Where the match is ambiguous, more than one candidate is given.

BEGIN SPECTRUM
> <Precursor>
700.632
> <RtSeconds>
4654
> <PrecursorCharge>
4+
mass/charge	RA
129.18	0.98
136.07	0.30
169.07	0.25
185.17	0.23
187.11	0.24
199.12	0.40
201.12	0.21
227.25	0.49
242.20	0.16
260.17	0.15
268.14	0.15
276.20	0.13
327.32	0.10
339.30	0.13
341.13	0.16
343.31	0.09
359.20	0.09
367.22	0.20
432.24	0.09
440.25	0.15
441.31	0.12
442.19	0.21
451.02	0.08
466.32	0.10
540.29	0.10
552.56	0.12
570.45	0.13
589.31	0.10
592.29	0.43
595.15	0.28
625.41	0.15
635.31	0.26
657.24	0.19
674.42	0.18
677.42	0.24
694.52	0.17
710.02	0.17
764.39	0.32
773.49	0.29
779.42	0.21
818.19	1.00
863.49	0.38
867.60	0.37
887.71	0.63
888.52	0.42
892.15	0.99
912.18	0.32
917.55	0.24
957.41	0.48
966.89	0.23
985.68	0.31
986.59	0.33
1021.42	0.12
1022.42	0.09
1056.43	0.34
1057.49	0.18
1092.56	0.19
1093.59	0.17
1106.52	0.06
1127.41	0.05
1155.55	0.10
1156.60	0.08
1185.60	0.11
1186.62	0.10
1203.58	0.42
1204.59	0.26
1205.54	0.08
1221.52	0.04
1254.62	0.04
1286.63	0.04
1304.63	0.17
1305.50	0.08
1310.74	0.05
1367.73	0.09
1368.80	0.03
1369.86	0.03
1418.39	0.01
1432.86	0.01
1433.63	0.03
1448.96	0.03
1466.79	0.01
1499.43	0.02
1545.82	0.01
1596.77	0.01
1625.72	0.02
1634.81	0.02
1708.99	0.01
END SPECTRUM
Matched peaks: y2 +IK = 260.17; y3 +V = 359.20; y5 +FE = 635.31; y6 +E = 764.39; y7 +V = 863.49; y7++ = 432.24; y10 +GGE = 1106.52; y11 +P = 1203.58; y12 +T = 1304.63; y13 +K = 1432.86; y14 +I = 1545.82; y14++ = 773.49; b4 = 341.13; b9 = 957.41; b10 +V = 1056.43; b11 +V = 1155.55; b12 +V = 1254.62; b13 +I = 1367.73; b15 +KT = 1596.77; y2-H2O = 242.20; y11-H2O = 1185.60; y12-H2O = 1286.63; y20-H2O++ = 1092.56; b10 M+1 = 1057.49; y11 M+1 = 1204.59; y12 M+1 = 1305.50; b13 M+1 = 1368.80
Assignment: GLIGKEEDDVVVIKTPGGEVEFEVIK
Match confidence: 99%
Modified residues: none | Elemental formula: C126H207N29O42 | Calculated monoisotopic mass: 2798.4953 Da | Neutral mass: 2798.499 Da | Residues the ladder does not order: G1-G4, K5-D9, G17-E19, F22-E23, I25-K26

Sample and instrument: Proteolytic enzyme: trypsin. Run on Orbitrap Fusion, fragmented with HCD. Fragment masses are of low resolution, good to about 0.5 m/z.